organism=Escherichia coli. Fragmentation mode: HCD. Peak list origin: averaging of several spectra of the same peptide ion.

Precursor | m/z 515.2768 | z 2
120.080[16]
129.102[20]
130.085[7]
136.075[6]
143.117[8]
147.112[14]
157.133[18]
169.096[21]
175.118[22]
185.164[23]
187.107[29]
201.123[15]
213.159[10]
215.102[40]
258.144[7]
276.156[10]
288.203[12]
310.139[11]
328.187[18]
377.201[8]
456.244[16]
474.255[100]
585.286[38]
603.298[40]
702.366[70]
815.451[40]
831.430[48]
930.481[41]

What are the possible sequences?
- VDIVEPTEK: 0.99

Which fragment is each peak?
129.10  y1-H2O
130.09  y1-NH3
147.11  y1
185.16  int IV-CO
187.11  a2
213.16  int IV
215.10  b2
258.14  y2-H2O
276.16  y2
328.19  b3
377.20  y3
456.24  y4-H2O
474.26  y4
585.29  y5-H2O
603.30  y5
702.37  y6
815.45  y7
930.48  y8

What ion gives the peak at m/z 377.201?
m/z 377.201 is assigned as y3, that is, the last 3 residues (TEK), charge 1+.

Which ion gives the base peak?
mz=474.255; ion=y4; description=the last 4 residues (PTEK), charge 1+

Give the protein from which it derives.
Small ribosomal subunit protein uS10 (rpsJ, P0A7R5), residues 74 to 82.

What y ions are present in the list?
y1, y2, y3, y4, y5, y6, y7 and y8.